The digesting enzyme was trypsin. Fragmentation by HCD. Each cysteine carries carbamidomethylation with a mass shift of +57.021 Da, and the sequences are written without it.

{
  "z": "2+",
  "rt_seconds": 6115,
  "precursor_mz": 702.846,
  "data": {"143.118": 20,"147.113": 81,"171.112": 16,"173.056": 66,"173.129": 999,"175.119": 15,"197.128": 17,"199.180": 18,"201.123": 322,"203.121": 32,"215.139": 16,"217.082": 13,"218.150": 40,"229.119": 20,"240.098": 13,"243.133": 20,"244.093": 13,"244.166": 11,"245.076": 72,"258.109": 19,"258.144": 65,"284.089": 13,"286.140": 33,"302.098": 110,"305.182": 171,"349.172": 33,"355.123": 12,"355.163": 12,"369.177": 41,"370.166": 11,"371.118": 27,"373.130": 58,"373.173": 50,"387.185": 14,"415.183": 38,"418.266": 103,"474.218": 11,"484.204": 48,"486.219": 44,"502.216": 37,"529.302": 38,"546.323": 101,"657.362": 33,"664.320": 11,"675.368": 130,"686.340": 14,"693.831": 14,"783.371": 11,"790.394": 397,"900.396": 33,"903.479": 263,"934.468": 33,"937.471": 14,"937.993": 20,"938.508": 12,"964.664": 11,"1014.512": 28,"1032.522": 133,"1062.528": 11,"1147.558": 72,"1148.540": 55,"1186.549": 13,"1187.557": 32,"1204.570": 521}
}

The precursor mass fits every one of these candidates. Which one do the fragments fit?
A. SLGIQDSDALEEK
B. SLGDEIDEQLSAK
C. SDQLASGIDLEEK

B

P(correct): 99%
Marked peaks: 147.113 y(1), 218.150 y(2), 305.182 y(3), 418.266 y(4), 546.323 y(5), 675.368 y(6), 790.394 y(7), 903.479 y(8), 1032.522 y(9), 1147.558 y(10), 1204.570 y(11), 201.123 b(2), 258.144 b(3), 373.173 b(4), 502.216 b(5), 529.302 y(5)-NH3, 657.362 y(6)-H2O, 387.185 y(7)-NH3^2, 1014.512 y(9)-H2O, 1186.549 y(11)-H2O, 355.163 b(4)-H2O, 484.204 b(5)-H2O, 173.129 a(2), 474.218 a(5), 143.118 int(LG-CO), 171.112 int(LG), 173.056 int(GD), 215.139 int(EI-CO), 217.082 int(DE-CO), 229.119 int(ID), 240.098 int(EQ-H2O), 243.133 int(EI), 245.076 int(DE), 258.109 int(EQ), 284.089 int(GDE-H2O), 286.140 int(LGD), 302.098 int(GDE), 415.183 int(LGDE), 486.219 int(IDEQ)